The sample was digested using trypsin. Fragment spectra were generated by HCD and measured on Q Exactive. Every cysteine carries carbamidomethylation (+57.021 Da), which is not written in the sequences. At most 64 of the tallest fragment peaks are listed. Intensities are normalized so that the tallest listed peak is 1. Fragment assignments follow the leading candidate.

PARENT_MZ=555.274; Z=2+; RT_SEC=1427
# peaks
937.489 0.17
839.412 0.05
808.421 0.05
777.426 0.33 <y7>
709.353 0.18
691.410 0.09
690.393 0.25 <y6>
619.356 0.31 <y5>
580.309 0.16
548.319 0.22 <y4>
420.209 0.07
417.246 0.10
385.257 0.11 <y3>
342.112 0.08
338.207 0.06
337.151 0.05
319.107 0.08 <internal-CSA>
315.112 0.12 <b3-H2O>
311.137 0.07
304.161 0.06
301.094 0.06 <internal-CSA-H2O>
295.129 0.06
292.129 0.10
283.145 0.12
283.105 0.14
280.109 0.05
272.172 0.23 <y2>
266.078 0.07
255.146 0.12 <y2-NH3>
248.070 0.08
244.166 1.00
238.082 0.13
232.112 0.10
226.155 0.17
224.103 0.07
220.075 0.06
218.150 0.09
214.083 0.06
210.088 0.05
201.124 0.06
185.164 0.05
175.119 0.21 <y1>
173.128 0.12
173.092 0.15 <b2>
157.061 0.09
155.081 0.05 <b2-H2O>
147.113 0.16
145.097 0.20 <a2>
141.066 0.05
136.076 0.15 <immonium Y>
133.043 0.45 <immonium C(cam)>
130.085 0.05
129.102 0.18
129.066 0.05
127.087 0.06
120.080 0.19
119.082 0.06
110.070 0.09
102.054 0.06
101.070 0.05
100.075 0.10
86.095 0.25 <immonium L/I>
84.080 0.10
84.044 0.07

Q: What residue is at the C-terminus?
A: Arginine, written R.

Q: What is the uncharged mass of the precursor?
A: It is 1108.533 Da, since (m/z − 1.00728) × 2 gives that value.

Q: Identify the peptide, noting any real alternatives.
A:
  ATCSAAYLPR - 99%

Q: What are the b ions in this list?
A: b2.

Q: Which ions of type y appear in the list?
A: y1, y2, y3, y4, y5, y6 and y7.